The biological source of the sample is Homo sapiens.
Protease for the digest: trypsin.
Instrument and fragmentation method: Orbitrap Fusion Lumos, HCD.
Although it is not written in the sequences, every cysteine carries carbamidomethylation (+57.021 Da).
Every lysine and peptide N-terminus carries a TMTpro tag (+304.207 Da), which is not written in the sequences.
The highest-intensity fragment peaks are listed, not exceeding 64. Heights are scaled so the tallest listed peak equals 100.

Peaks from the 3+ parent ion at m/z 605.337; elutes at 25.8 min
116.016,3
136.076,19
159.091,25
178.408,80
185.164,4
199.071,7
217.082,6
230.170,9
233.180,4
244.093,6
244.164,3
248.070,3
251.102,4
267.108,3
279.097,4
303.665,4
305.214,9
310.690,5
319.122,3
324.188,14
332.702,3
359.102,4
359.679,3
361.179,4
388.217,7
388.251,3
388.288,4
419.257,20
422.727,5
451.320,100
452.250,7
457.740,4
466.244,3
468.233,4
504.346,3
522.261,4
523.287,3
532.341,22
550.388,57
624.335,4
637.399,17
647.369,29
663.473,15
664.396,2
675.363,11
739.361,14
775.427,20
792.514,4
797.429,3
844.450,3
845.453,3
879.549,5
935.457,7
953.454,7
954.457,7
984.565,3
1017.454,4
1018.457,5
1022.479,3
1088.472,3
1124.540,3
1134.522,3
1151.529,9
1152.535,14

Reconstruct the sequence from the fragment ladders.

The precursor, m/z 605.337 with charge state 3+, has neutral mass 1812.989 Da.

Start at 19.018 (water plus a proton) and follow the y series from the C-terminus:
y1 451.320: +432.302 = K(+304.21)
y2 550.388: +99.068 = V
y3 663.473: +113.085 = L/I
y4 792.514: +129.041 = E
y5 879.549: +87.035 = S
Subtracting the last y ion from MH+: 934.45 = a gap, not read here

b ions read from the N-terminal end; the starting point is a proton (1.007):
b1 419.257: +418.250 = N with the terminal +304.21
b2 532.341: +113.084 = L/I
b3 647.369: +115.028 = D
b4 775.427: +128.058 = Q
b5 935.457: +160.030 = C(+57.02)
b7 1151.529: +216.072 = perhaps D + T, or E + S (order unknown)
From the last b ion up to MH+ less water: 644.46 = a gap, not read here

The peptide NIDQCSEIVK is the match, with a theoretical mass of 1812.990 Da. Telling L from I takes more than these masses.

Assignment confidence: 0.99
Ions assigned:
m/z 451.320: y1
m/z 550.388: y2
m/z 663.473: y3
m/z 792.514: y4
m/z 879.549: y5
m/z 419.257: b1
m/z 532.341: b2
m/z 647.369: b3
m/z 775.427: b4
m/z 935.457: b5
m/z 1151.529: b7
m/z 388.251: y4-NH3 2+
m/z 504.346: a2
m/z 199.071: int(SE-H2O)
m/z 217.082: int(SE)
m/z 244.093: int(DQ)
m/z 248.070: int(CS)
m/z 305.214: intact tag